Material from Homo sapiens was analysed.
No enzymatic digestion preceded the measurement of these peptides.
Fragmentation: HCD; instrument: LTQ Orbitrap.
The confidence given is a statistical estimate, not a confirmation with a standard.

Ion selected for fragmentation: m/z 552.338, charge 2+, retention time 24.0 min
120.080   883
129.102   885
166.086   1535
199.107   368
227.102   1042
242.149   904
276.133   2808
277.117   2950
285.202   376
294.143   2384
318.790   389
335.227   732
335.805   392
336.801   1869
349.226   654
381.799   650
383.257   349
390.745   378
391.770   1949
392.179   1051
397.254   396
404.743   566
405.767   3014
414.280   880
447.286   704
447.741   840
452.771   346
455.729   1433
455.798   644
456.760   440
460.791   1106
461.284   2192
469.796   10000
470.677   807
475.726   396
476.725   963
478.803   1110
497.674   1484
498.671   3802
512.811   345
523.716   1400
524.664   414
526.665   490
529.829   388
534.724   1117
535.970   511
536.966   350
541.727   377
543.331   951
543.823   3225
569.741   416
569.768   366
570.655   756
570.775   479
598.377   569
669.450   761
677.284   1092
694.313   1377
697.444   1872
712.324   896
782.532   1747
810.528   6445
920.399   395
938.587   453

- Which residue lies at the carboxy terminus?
  It is phenylalanine (F).

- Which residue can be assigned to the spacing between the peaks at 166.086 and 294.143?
  With a residue mass of 128.059, glutamine (Q) matches the gap of 128.057.

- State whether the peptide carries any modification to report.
  No, none to report.

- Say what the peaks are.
  166.086 y1+ +F, 294.143 y2+ +Q, 285.202 b2+ +KR, 598.377 b5+ +KGQ, 697.444 b6+ +V, 349.226 b6++, 810.528 b7+ +I, 405.767 b7++, 938.587 b8+ +Q, 469.796 b8++, 276.133 y2-H2O+, 277.117 y2-NH3+, 397.254 b7-NH3++, 460.791 b8-H2O++, 461.284 b8-NH3++, 669.450 a6+, 782.532 a7+, 543.331 precursor-H2O++, 543.823 precursor-NH3++, 242.149 int(IQ), 120.080 imm(F)

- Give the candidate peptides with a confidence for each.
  {"KRKGQVIQF": 0.99}

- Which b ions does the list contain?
  b2, b5, b6, b7 and b8.

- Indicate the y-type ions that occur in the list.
  y1 and y2.